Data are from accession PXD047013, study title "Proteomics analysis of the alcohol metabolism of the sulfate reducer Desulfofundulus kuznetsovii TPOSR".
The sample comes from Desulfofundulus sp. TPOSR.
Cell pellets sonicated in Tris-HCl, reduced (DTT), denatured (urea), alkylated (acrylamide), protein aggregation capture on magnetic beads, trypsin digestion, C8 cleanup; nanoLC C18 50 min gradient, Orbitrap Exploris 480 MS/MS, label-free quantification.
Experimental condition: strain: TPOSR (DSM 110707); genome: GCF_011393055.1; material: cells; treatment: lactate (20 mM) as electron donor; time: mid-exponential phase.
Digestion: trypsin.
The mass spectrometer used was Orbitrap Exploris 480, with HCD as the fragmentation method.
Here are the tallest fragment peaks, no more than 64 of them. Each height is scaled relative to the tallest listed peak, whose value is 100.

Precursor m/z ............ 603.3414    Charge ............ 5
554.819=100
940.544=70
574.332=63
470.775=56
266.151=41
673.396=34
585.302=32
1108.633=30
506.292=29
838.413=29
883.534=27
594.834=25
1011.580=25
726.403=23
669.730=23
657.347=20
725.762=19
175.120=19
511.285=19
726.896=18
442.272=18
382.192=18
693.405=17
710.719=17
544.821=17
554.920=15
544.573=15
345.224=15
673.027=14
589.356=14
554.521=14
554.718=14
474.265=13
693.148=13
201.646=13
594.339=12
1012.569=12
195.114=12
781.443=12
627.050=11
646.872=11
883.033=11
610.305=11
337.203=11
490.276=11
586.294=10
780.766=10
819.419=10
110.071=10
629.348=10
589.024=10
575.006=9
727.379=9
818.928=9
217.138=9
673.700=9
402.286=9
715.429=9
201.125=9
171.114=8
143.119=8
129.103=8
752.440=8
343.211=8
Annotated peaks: 175.120 -> y(1) +R; 402.286 -> y(3) +VK; 201.646 -> y(3)++; 574.332 -> y(5) +GD; 673.396 -> y(6) +V; 337.203 -> y(6)++; 883.534 -> y(8) +PL; 442.272 -> y(8)++; 883.033 -> y(16)++; 589.024 -> y(16)+++; 669.730 -> y(18)+++ +EI; 693.405 -> y(19)+++ +A; 725.762 -> y(20)+++ +P; 382.192 -> b(3) +IMH; 610.305 -> b(5) +ID; 838.413 -> b(7) +ID; 673.027 -> b(18)+++; 710.719 -> b(19)+++ +I; 780.766 -> b(21)+++ +PL; 217.138 -> a(2); 110.071 -> immonium H; 589.356 -> y(16)+++ iso1
Match: IMHIDIDPAEIGKNVRVDIPLVGDVKR (prob. 0.90)
PTMs: none
Molecular formula: C133H226N38O39S
Monoisotopic mass: 3011.6590 Da
Intensity explained: 33%
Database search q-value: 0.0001
From protein: Acetolactate synthase (SAMN02745219_01104, A0A1M6E5E3)
Protein positions: 296-322
Observed mass: 3011.671 Da